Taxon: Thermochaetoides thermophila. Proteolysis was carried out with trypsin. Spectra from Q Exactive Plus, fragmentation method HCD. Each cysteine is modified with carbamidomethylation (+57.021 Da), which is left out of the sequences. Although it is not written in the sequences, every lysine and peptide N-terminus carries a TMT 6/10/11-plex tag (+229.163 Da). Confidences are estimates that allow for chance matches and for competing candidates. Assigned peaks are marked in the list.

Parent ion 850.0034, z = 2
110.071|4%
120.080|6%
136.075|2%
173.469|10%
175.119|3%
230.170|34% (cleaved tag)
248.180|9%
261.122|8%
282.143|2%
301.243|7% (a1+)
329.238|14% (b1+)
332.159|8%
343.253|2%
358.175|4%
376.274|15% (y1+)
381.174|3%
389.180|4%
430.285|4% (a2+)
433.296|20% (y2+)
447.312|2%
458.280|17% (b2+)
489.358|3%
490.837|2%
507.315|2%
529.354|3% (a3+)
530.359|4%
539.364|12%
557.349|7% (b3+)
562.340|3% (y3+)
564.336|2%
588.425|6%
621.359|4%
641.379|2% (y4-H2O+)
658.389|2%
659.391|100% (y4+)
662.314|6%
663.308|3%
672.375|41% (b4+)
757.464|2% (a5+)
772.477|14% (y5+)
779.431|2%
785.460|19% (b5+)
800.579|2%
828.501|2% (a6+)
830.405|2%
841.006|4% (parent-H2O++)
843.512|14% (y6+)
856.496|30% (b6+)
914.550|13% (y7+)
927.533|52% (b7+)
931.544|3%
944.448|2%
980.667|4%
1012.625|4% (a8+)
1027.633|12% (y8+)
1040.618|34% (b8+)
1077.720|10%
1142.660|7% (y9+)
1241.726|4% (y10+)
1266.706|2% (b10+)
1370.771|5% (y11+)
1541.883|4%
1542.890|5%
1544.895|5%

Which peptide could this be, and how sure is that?
VEVDLAAIPEGK (0.99)

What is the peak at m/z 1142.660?
It is y9+ at m/z 1142.660: the last 9 residues (DLAAIPEGK), charge 1+.

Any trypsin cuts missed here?
None present.

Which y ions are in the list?
y1, y2, y3, y4, y5, y6, y7, y8, y9, y10 and y11.